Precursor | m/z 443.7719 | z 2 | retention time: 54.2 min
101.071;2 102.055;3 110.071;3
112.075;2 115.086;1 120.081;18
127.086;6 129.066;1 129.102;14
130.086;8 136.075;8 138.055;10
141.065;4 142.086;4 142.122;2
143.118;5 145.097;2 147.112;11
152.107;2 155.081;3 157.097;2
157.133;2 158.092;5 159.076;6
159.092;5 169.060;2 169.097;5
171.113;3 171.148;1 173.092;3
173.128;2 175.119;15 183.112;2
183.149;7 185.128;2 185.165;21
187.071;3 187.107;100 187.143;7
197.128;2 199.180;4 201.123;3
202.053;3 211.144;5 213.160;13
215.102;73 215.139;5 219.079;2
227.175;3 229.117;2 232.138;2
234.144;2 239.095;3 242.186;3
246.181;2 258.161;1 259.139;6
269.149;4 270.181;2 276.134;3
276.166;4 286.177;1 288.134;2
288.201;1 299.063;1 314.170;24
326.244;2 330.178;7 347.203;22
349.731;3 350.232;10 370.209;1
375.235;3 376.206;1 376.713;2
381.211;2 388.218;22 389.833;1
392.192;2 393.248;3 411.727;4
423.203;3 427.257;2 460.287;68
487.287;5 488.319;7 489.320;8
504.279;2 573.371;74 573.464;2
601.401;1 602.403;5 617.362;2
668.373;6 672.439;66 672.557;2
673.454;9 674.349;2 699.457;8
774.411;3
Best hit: DVVIIATR [99%]
PTMs: none | Elemental formula: C39H71N11O12 | Error: +1.0 ppm | Share of listed intensity explained: 62% | Cleavages seen: 6 of 7 | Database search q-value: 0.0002 | Precursor neutral mass: 885.529 Da
Fragment assignments: 145.10 -> int. AT-CO; 155.08 -> int. AT-H2O; 157.13 -> int. IA-CO; 158.09 -> y1-NH3; 173.09 -> int. AT; 175.12 -> y1; 185.13 -> int. IA; 185.17 -> int. VI-CO; 187.11 -> a2; 199.18 -> int. II-CO; 213.16 -> int. VI; 215.10 -> b2; 227.18 -> int. II; 259.14 -> y2-NH3; 276.17 -> y2; 286.18 -> a3; 314.17 -> b3; 326.24 -> int. VII; 330.18 -> y3-NH3; 347.20 -> y3; 427.26 -> b4; 460.29 -> y4; 573.37 -> y5; 672.44 -> y6

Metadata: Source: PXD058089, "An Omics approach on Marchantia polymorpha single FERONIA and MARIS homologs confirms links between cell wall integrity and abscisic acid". Derived from Marchantia polymorpha. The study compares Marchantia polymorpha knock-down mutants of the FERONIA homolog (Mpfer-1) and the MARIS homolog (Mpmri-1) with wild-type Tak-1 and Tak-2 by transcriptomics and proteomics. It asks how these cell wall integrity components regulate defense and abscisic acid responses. Experimental condition: run type: fraction series; material: thallus with rhizoids; pooled conditions: Tak-1, Tak-2, Mpfer-1, Mpmri-1; extract: strong cation exchange fractionation; fraction: SCX fraction 7. Protein digestion was performed with trypsin. Fragmentation: HCD; instrument: Q Exactive Plus.